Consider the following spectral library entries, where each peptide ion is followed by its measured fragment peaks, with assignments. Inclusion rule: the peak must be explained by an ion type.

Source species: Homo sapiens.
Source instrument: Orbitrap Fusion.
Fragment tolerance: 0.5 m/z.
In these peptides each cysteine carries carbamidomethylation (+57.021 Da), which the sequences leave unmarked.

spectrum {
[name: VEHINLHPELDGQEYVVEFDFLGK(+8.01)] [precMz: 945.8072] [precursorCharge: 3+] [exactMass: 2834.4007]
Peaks
- 201.1:0.295 (a2+)
- 212.2:0.529 (y2+)
- 229.1:0.240 (b2+)
- 325.2:0.344 (y3+)
- 366.1:0.685 (b3+)
- 455.2:0.245 (y4-NH3+)
- 472.3:0.451 (y4+)
- 535.3:0.309 (b9++)
- 587.3:0.322 (y5+)
- 593.2:0.327 (b5+)
- 649.5:0.288 (b11++)
- 706.3:0.430 (b6+)
- 707.3:0.211 (b6+ 13C)
- 734.4:0.436 (y6+)
- 741.7:0.246 (b13++ or y12++)
- 797.5:0.166 (b14-H2O++)
- 806.6:1.000 (b14++)
- 843.4:0.668 (b7+)
- 844.4:0.393 (b7+ 13C)
- 863.4:0.562 (y7+)
- 864.4:0.283 (y7+ 13C)
- 888.1:0.709 (b15++)
- 937.6:0.240 (b16++)
- 962.5:0.783 (y8+)
- 963.5:0.468 (y8+ 13C)
- 1061.5:0.504 (y9+)
- 1062.5:0.234 (y9+ 13C)
- 1069.5:0.247 (b9+)
- 1224.6:0.475 (y10+)
- 1225.6:0.269 (y10+ 13C)
- 1353.6:0.235 (y11+)
}
Probability: 99%